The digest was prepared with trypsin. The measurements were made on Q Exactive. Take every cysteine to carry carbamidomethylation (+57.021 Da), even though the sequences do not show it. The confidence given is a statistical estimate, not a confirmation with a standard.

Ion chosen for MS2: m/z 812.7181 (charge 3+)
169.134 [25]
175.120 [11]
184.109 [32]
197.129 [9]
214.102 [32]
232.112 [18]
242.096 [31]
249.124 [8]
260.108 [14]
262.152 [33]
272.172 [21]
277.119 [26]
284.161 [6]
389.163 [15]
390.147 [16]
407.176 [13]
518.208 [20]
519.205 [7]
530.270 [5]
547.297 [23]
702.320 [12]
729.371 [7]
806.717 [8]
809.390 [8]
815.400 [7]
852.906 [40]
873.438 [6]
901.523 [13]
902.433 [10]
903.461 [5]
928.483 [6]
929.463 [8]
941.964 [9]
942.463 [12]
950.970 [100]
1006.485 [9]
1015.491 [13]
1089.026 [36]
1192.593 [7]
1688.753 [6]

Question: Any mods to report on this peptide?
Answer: Modifications to report: none.

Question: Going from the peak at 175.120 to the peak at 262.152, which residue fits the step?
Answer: The spacing of 87.032 matches serine (S), whose residue mass is 87.032.

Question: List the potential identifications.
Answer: QMFEPVSCTFTYLLGDRESR (confidence 99%)

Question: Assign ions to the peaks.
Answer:
int PV-CO	169.134
y1	175.120
int PV	197.129
a2	232.112
b2-H2O	242.096
int TF	249.124
b2	260.108
y2	262.152
int FE	277.119
int PVS	284.161
b3-H2O	389.163
b3-NH3	390.147
b3	407.176
b4-H2O	518.208
y4-NH3	530.270
y4	547.297
y6-NH3	702.320
y12++	729.371
prec-H2O+++	806.717
y13++	809.390
y7-NH3	815.400
y14++	852.906
y15++	902.433
y8-NH3	928.483
y16-H2O++	941.964
y16-NH3++	942.463
y16++	950.970
y17-H2O++	1006.485
y17++	1015.491
y18++	1089.026
y10-NH3	1192.593

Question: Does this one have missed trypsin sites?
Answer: After R17; 1 in total.